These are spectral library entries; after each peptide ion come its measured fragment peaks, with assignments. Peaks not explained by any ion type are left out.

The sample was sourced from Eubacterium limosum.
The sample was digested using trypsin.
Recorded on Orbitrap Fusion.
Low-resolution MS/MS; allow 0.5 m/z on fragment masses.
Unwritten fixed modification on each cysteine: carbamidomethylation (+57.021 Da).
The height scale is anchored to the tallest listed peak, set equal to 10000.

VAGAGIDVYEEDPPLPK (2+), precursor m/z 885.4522
441.4 | 443 a6
451.3 | 190 b6-H2O
469.3 | 646 b6
470.4 | 168 b6 13C
533.4 | 459 y5-H2O
551.4 | 10000 y5
552.4 | 2576 y5 13C
566.3 | 257 b7-H2O
584.4 | 458 b7
665.5 | 366 b8-H2O
666.5 | 1022 y6
667.5 | 217 y6 13C
683.4 | 1511 b8
684.5 | 651 b8 13C
795.4 | 828 y7
796.4 | 472 y7 13C
800.7 | 1703 y15++
828.5 | 190 b9-H2O
846.5 | 817 b9
847.5 | 285 b9 13C
876.7 | 1750 precursor-H2O++
924.5 | 1218 y8
925.5 | 648 y8 13C
975.5 | 602 b10
976.6 | 313 b10 13C
1076.6 | 203 a11
1087.6 | 3691 y9
1088.6 | 2129 y9 13C
1104.6 | 878 b11
1105.6 | 434 b11 13C
1186.7 | 872 y10
1187.7 | 643 y10 13C
1201.6 | 304 b12-H2O
1219.6 | 7310 b12
1220.6 | 4319 b12 13C
1301.7 | 3140 y11
1302.7 | 2311 y11 13C
1414.9 | 416 y12
1415.8 | 424 y12 13C
1471.8 | 615 y13
1526.8 | 3398 b15
1527.8 | 2246 b15 13C
Probability: 99%

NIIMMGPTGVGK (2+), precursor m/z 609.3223
200.3 | 3403 a2
204.2 | 1188 y2
211.2 | 220 b2-NH3
228.2 | 3328 b2
323.3 | 875 b3-H2O
341.2 | 2952 b3
360.3 | 599 y4
472.3 | 3840 b4
473.4 | 507 b4 13C
495.8 | 1455 y10++
558.3 | 2351 y6
575.4 | 1509 a5
586.3 | 3674 b5-NH3
587.3 | 975 b5-NH3 13C
603.3 | 952 b5
604.2 | 381 b5 13C
615.4 | 5518 y7
616.4 | 1100 y7 13C
643.4 | 580 b6-NH3
660.4 | 2686 b6
661.6 | 1284 b6 13C
746.5 | 5220 y8
747.3 | 950 y8 13C
858.4 | 839 b8
877.4 | 10000 y9
878.6 | 1383 y9 13C
915.6 | 617 b9
972.6 | 410 y10-H2O
990.6 | 9956 y10
1014.6 | 3833 b10
1015.5 | 1350 b10 13C
1071.6 | 296 b11
Probability: 99%

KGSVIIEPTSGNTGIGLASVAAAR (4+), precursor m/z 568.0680
246.2 | 1621 y2
317.2 | 3758 y3
388.3 | 10000 y4
389.3 | 1885 y4 13C
485.4 | 1122 b5
487.4 | 2002 y5
488.4 | 424 y5 13C
574.4 | 3195 y6
575.4 | 878 y6 13C
598.5 | 682 b6
628.4 | 2163 y7-NH3
727.5 | 2442 b7
728.5 | 1061 b7 13C
747.6 | 1732 b16-H2O++
772.2 | 2102 y17++
Probability: 99%